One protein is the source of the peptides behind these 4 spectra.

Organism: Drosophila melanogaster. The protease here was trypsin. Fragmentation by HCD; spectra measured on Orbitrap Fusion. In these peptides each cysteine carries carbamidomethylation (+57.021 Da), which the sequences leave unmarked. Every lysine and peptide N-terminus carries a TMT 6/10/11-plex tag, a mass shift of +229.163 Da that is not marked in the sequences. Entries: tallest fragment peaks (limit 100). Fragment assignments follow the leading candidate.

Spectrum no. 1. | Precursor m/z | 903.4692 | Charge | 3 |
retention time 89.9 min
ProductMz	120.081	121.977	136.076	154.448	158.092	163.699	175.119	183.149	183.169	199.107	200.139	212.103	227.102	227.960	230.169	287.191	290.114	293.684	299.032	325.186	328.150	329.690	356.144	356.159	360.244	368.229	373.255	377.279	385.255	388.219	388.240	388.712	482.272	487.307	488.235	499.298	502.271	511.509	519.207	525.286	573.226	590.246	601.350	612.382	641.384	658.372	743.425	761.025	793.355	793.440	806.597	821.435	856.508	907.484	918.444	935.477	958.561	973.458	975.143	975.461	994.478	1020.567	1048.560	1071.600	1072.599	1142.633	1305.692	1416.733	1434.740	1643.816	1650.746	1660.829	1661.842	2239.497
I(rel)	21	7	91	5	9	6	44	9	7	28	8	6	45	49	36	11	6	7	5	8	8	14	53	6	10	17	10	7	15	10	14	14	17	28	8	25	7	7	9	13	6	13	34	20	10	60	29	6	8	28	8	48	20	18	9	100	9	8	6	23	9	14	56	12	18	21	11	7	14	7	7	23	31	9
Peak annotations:
mz,ion
175.119,y1
385.255,y3
499.298,y4
612.382,y5
743.425,y6
856.508,y7
1071.600,y9
1142.633,y10
1305.692,y11
1434.740,y12
1660.829,y14
287.191,b1
388.240,b2
487.307,b3
601.350,b4
658.372,b5
821.435,b6
935.477,b7
1048.560,b8
158.092,y1-NH3
368.229,y3-NH3
482.272,y4-NH3
1416.733,y12-H2O
1643.816,y14-NH3
918.444,b7-NH3
360.244,a2
793.440,a6
907.484,a7
1020.567,a8
199.107,internal-PE-CO
212.103,internal-NP
227.102,internal-PE
325.186,internal-NLP
356.144,internal-PEE
519.207,internal-PEEY
590.246,internal-PEEYA
136.076,imm(Y)
230.169,tag ion
1661.842,y14 isotope
Peptide matches: {"GTVNGYNLPEEYANTLMINPLR": "secure"}

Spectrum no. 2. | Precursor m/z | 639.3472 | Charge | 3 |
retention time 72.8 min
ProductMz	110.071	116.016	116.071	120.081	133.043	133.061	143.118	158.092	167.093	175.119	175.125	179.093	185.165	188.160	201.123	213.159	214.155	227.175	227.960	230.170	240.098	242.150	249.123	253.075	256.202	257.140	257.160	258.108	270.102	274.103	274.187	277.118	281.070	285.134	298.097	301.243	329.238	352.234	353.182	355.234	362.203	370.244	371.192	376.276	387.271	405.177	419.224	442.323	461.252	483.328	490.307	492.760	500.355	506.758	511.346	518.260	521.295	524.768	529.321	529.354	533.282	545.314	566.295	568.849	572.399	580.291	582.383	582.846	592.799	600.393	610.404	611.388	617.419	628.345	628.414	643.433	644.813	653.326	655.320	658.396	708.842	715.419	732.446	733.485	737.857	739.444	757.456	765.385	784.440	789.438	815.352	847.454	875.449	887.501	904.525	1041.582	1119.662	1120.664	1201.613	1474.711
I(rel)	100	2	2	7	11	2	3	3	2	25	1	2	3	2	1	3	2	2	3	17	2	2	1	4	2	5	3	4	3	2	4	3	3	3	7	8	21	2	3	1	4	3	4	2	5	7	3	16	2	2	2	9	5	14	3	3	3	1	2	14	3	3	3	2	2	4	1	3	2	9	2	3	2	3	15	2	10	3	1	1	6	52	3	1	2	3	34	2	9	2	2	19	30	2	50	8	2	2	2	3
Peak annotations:
mz,ion
175.119,y1
274.187,y2
387.271,y3
500.355,y4
628.414,y5
757.456,y6
904.525,y7
1041.582,y8
521.295,y8++
1201.613,y9
1474.711,y12
737.857,y12++
329.238,b1
442.323,b2
529.354,b3
600.393,b4
715.419,b5
875.449,b6
506.758,b7++
580.291,b8++
644.813,b9++
708.842,b10++
765.385,b11++
158.092,y1-NH3
257.160,y2-NH3
370.244,y3-NH3
483.328,y4-NH3
611.388,y5-NH3
739.444,y6-H2O
887.501,y7-NH3
592.799,y9-NH3++
511.346,b3-H2O
582.383,b4-H2O
301.243,a1
572.399,a4
847.454,a6
185.165,internal-LV-CO
201.123,internal-IS
213.159,internal-LV
214.155,internal-QL-CO
227.175,internal-LL
240.098,internal-EQ-H2O
242.150,internal-QL
249.123,internal-FE-CO
257.140,internal-HF-CO
258.108,internal-EQ
270.102,internal-CH-CO
274.103,internal-SAD
277.118,internal-FE
285.134,internal-HF
298.097,internal-CH
353.182,internal-EQL-H2O
355.234,internal-QLL
371.192,internal-EQL
405.177,internal-FEQ
518.260,internal-FEQL
110.071,imm(H)
120.081,imm(F)
133.043,imm(C(cam))
230.170,tag ion
Peptide matches: {"VISADCHFEQLLVR": "secure"}

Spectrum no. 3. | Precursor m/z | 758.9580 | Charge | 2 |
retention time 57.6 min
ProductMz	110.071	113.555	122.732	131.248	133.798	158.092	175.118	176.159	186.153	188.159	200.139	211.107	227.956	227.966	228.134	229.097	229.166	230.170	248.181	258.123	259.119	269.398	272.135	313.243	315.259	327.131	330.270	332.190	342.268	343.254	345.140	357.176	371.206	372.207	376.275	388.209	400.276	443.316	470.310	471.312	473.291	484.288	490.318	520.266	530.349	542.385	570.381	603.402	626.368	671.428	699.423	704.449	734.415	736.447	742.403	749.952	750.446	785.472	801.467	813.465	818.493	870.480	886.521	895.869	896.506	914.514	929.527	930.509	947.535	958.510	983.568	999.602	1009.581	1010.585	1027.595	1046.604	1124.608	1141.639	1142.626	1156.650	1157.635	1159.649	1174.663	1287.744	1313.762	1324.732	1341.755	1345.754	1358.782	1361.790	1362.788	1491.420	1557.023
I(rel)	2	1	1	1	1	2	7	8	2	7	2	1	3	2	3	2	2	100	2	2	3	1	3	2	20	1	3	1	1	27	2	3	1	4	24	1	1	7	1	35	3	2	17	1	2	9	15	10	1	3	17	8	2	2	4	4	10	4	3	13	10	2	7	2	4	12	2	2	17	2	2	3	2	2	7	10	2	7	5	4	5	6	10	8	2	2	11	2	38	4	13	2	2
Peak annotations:
mz,ion
376.275,y1
490.318,y2
603.402,y3
704.449,y4
818.493,y5
947.535,y6
1046.604,y7
1174.663,y8
343.254,b1
471.312,b2
570.381,b3
699.423,b4
813.465,b5
914.514,b6
1027.595,b7
1141.639,b8
473.291,y2-NH3
801.467,y5-NH3
929.527,y6-H2O
930.509,y6-NH3
1156.650,y8-H2O
1157.635,y8-NH3
896.506,b6-H2O
1009.581,b7-H2O
1124.608,b8-NH3
315.259,a1
443.316,a2
542.385,a3
671.428,a4
785.472,a5
886.521,a6
999.602,a7
749.952,p-H2O++
750.446,p-NH3++
200.139,internal-QV-CO
228.134,internal-QV
327.131,internal-ENT-H2O
345.140,internal-ENT
357.176,internal-QVE
230.170,tag ion
1010.585,b7-H2O isotope
Peptide matches: {"LQVENTLNK": "secure"}

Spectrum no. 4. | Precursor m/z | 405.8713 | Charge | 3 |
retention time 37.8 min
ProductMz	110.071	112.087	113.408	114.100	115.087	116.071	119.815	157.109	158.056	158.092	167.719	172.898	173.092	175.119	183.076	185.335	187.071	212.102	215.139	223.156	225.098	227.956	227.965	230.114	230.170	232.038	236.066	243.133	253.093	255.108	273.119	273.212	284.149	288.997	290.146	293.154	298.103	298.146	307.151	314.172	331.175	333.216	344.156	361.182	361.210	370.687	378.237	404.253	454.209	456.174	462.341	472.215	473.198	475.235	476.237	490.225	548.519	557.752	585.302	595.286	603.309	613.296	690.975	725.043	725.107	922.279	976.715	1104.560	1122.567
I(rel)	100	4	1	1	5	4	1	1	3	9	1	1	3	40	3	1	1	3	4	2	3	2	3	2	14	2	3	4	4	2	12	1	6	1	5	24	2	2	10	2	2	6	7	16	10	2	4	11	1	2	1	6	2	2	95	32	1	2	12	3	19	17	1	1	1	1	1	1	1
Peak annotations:
mz,ion
175.119,y1
290.146,y2
361.182,y3
490.225,y4
603.309,y5
370.687,y6++
361.210,b1
476.237,b2
613.296,b3
307.151,b3++
157.109,y1-H2O
158.092,y1-NH3
273.119,y2-NH3
344.156,y3-NH3
472.215,y4-H2O
473.198,y4-NH3
293.154,y5-H2O++
595.286,b3-H2O
298.146,b3-H2O++
333.216,a1
585.302,a3
187.071,internal-AD
215.139,internal-LE-CO
225.098,internal-DH-CO
243.133,internal-LE
253.093,internal-DH
314.172,internal-LEA
110.071,imm(H)
112.087,imm(R-NH3)
230.170,tag ion
Peptide matches: {"MDHLEADR": "secure"}

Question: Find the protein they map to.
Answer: EG:8D8.1 protein (fs(1)N, O76904).